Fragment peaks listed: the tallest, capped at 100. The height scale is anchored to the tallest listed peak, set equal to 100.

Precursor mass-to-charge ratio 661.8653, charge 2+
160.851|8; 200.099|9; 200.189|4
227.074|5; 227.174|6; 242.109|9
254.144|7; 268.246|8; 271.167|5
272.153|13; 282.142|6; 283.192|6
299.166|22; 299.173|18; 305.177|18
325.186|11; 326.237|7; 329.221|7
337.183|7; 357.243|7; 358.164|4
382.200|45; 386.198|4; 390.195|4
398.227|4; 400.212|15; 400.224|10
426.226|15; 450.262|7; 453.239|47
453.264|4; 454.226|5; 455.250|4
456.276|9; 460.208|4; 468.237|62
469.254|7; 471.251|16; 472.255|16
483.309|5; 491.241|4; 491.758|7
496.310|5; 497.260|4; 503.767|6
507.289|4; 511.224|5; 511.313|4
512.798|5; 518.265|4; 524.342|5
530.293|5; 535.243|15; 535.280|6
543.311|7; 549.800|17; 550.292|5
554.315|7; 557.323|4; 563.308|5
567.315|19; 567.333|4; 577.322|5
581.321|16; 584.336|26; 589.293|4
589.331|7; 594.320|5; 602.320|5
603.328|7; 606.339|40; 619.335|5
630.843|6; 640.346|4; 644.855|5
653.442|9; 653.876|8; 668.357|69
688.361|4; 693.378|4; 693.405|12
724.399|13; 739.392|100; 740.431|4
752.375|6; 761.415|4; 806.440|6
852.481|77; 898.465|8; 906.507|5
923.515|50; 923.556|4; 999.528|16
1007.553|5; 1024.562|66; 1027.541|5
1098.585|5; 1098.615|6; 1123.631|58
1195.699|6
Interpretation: (+57.02)-AAVTALASLYGTK
Reliability: moderate
Assigned peaks:
200.099,b2
299.173,b3
305.177,y3
382.200,b4-H2O
400.224,b4
453.239,b5-H2O
453.264,y9-H2O²⁺
468.237,y4
471.251,b5
563.308,y5-H2O
581.321,y5
584.336,b6
589.331,y12-NH3²⁺
668.357,y6
724.399,b8-H2O
739.392,y7
852.481,y8
906.507,y9-NH3
923.515,y9
1007.553,y10-NH3
1024.562,y10
1123.631,y11

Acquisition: The digest was prepared with trypsin.